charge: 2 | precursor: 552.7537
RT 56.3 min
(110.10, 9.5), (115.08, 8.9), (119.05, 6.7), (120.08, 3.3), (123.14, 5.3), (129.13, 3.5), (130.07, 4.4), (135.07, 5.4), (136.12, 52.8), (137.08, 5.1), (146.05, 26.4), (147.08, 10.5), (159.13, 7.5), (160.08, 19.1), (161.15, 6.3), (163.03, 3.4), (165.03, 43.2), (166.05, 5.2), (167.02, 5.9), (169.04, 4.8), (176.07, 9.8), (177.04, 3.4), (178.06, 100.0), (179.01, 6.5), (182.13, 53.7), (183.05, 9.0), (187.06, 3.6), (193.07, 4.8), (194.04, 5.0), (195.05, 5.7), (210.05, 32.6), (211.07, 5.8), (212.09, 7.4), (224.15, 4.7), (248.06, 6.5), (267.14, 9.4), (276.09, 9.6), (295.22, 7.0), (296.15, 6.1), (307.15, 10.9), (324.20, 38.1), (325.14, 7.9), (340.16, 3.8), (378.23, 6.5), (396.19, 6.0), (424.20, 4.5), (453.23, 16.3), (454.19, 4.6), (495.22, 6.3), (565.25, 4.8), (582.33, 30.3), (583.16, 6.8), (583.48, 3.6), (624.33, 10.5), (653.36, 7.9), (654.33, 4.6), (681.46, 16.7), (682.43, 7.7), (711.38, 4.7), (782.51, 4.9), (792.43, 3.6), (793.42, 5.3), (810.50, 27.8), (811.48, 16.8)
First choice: WHEEVEIY - confident
Elemental formula: C52H69N11O16
Mass error: +0.4 ppm
Backbone bonds with an ion: 6 of 7
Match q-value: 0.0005
Precursor neutral mass: 1103.493 Da
Cleavage: one end was not made by the enzyme
Matched peaks: imm. H = 110.10, imm. Y = 136.12, y1 = 182.13, y2 = 295.22, b2-NH3 = 307.15, b2 = 324.20, y3 = 424.20, b3 = 453.23, b3 13C = 454.19, b4 = 582.33, b4 13C = 583.16, a5 = 653.36, b5 = 681.46, b5 13C = 682.43, b6-H2O = 792.43, b6 = 810.50, b6 13C = 811.48

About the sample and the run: The protein sample was treated with trypsin for digestion. The fragmentation method was HCD. The fragment scans are low resolution (about ±0.5 m/z).